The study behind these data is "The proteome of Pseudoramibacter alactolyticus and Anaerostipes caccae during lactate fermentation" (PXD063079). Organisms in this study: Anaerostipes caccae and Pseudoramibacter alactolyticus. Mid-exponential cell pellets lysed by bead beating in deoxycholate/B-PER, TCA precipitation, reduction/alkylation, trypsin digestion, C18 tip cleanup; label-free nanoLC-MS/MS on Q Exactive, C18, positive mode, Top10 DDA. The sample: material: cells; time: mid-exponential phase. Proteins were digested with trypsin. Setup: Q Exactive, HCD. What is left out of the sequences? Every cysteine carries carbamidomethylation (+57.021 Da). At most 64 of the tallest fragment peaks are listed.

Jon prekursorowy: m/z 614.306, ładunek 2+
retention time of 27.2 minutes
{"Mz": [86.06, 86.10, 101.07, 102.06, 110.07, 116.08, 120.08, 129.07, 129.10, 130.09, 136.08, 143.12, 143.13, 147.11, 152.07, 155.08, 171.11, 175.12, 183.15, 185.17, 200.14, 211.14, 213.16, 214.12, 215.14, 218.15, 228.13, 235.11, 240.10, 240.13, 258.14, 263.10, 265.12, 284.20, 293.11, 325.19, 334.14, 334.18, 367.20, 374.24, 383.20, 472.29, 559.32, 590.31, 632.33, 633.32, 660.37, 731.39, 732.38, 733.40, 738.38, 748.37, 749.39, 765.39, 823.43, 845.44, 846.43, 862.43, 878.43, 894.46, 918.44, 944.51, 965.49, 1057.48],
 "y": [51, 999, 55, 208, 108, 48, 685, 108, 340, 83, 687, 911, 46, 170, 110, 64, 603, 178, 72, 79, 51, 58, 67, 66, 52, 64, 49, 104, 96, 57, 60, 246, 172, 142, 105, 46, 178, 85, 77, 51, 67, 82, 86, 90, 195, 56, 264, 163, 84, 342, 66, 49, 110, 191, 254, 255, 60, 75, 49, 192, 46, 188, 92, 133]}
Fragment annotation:
175.12 → y1 +R
472.29 → y4 +PLS
559.32 → y5 +S
660.37 → y6 +T
823.43 → y7 +Y
894.46 → y8 +A
965.49 → y9 +A
263.10 → b2 +FD
334.14 → b3 +A
235.11 → a2
86.10 → imm L/I
120.08 → imm F
136.08 → imm Y
Best match: FDAAYTSPLSR
Probability correct: 0.99
Mods: none
Cleavages seen: 7 of 10
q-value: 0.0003
Residues whose order the peaks leave open: F1-D2, P8-S10
Probably co-isolated: VAIVNVGVEEAK [z=2] - y1 147.11, b2 171.11, y2 218.15, b3 284.20, y7 731.39, y8 845.44, y9 944.51